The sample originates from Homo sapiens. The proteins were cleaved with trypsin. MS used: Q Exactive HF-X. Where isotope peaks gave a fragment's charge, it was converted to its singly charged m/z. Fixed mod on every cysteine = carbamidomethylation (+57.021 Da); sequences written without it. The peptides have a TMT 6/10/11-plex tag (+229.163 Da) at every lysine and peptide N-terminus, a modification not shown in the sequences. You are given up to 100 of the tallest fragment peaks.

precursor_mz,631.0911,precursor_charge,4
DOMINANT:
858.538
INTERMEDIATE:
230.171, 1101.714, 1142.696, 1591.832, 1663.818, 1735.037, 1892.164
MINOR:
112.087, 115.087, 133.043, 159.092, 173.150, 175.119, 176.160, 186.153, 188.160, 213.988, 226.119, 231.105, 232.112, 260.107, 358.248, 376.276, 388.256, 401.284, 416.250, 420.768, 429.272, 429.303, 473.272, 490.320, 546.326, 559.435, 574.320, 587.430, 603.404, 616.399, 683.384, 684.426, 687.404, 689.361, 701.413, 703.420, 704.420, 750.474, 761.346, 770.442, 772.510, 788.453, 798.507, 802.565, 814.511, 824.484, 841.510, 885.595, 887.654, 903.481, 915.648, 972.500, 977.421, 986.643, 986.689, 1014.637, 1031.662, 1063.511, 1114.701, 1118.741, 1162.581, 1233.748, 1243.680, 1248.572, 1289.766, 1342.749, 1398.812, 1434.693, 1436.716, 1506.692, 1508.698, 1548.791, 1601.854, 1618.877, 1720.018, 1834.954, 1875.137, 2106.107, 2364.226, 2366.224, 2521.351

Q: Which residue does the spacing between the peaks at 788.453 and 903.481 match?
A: The peaks are 115.028 apart, matching aspartate (D) with residue mass 115.027.

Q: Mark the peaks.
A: 175.119 = y1 +R | 858.538 = y5 | 1618.877 = y11 | 1834.954 = y13 +TD | 2106.107 = y16 +GTL | 416.250 = b1 +W | 473.272 = b2 +G | 574.320 = b3 +T | 687.404 = b4 +L | 788.453 = b5 +T | 903.481 = b6 +D | 1063.511 = b7 +C | 1162.581 = b8 +V | 1548.791 = b11 +VMR | 1663.818 = b12 +D | 616.399 = y3-NH3 | 841.510 = y5-NH3 | 420.768 = y5-H2O++ | 1243.680 = y8-NH3 | 1342.749 = y9-NH3 | 1601.854 = y11-NH3 | 770.442 = b5-H2O | 388.256 = a1 | 546.326 = a3 | 2521.351 = precursor | 226.119 = int(PQ) | 232.112 = int(CV-CO) | 260.107 = int(CV) | 684.426 = int(PQTK) | 112.087 = immonium R-NH3 | 133.043 = immonium C(cam) | 159.092 = immonium W | 230.171 = cleaved tag

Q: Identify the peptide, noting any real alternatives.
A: WGTLTDCVVMRDPQTKR, probability 99%

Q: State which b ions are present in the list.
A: b1, b2, b3, b4, b5, b6, b7, b8, b11 and b12.

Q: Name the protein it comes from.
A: Heterogeneous nuclear ribonucleoprotein A3 (HNRNPA3, P51991), residues 58 to 74.

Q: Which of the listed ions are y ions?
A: y1, y5, y11, y13 and y16.

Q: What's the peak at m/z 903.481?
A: Assignment for m/z 903.481: b6, i.e. the first 6 residues (WGTLTD), charge 1+.